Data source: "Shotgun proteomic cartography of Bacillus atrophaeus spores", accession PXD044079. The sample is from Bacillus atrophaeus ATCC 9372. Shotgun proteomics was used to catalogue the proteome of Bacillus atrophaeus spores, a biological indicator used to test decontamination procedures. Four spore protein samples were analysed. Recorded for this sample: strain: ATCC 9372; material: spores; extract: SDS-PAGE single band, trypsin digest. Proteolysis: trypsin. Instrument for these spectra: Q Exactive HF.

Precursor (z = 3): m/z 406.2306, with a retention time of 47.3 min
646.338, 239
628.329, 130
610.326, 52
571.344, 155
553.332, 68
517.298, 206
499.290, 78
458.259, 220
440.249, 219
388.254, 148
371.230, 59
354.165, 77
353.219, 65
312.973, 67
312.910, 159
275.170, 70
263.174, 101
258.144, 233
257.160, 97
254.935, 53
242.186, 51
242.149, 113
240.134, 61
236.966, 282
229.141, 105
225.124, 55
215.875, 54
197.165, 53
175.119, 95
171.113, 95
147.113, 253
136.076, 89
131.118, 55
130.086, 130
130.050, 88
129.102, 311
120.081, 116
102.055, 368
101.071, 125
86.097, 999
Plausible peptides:
  KLESIEELQK, 0.99
Modified residues: none; Elemental formula: C53H93N13O19; Calculated monoisotopic mass: 1215.6711 Da; Explained intensity: 72%; Cleavages seen: 8 of 9; Organism: Bacillus atrophaeus
Explained peaks:
646.338, 239 (y5)
628.329, 130 (y5-H2O)
610.326, 52 (?)
571.344, 155 (b5)
553.332, 68 (b5-H2O)
517.298, 206 (y4)
499.290, 78 (y4-H2O)
458.259, 220 (b4)
440.249, 219 (b4-H2O)
388.254, 148 (y3)
371.230, 59 (b3)
354.165, 77 (?)
353.219, 65 (b3-H2O)
312.973, 67 (?)
312.910, 159 (?)
275.170, 70 (y2)
263.174, 101 (?)
258.144, 233 (y2-NH3)
257.160, 97 (y2-H2O)
254.935, 53 (?)
242.186, 51 (b2)
242.149, 113 (int LQ)
240.134, 61 (?)
236.966, 282 (?)
229.141, 105 (?)
225.124, 55 (?)
215.875, 54 (?)
197.165, 53 (?)
175.119, 95 (?)
171.113, 95 (?)
147.113, 253 (y1)
136.076, 89 (?)
131.118, 55 (?)
130.086, 130 (y1-NH3)
130.050, 88 (?)
129.102, 311 (y1-H2O)
120.081, 116 (?)
102.055, 368 (E immonium)
101.071, 125 (Q immonium)
86.097, 999 (L/I immonium)